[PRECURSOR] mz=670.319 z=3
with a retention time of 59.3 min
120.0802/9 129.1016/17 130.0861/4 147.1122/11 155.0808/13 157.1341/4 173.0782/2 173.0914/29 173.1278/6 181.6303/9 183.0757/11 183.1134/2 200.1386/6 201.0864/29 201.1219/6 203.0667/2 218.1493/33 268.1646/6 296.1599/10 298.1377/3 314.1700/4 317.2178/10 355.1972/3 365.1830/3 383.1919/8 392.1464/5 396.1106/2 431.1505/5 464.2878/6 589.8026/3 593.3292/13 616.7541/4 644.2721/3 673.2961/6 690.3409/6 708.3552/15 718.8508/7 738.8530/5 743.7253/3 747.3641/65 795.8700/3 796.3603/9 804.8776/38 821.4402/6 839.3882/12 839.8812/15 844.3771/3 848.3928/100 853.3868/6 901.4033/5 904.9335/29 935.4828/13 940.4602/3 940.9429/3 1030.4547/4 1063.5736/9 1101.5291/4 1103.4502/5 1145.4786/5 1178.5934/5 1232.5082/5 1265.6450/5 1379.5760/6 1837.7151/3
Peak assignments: immonium F at 120.0802, y1-H2O at 129.1016, y1-NH3 at 130.0861, y1 at 147.1122, a2 at 173.0914, b2-H2O at 183.0757, y2-H2O at 200.1386, b2 at 201.0864, y2-NH3 at 201.1219, internal SD at 203.0667, y2 at 218.1493, b3-H2O at 296.1599, b3 at 314.1700, y3 at 317.2178, b4-H2O at 383.1919, internal DEF at 392.1464, y4 at 464.2878, y10(2+) at 589.8026, y5 at 593.3292, y12(2+) at 690.3409, y6 at 708.3552, y13(2+) at 718.8508, y14-NH3(2+) at 738.8530, y14(2+) at 747.3641, y15-H2O(2+) at 795.8700, y15-NH3(2+) at 796.3603, y15(2+) at 804.8776, y7 at 821.4402, y16-H2O(2+) at 839.3882, y16-NH3(2+) at 839.8812, y16(2+) at 848.3928, y17(2+) at 904.9335, y8 at 935.4828, y18(2+) at 940.4602, y9 at 1063.5736, y10 at 1178.5934, y11 at 1265.6450
Proposed peptide: EALSDGGNSDKNIDEFVAK (0.99)
Modified residues: none
Chemical formula: C84H133N23O34
Cleavages seen: 18 of 18
Observed mass: 2007.935 Da
Order taken from the database: none

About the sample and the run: Sample origin: Arabidopsis thaliana. Conditions of this sample: genotype: DCS1 overexpression (YFP tag); treatment: immunoprecipitation bait DCS1 (YFP tag). Digestion enzyme: trypsin. Instrument = Orbitrap Fusion; fragmentation = HCD.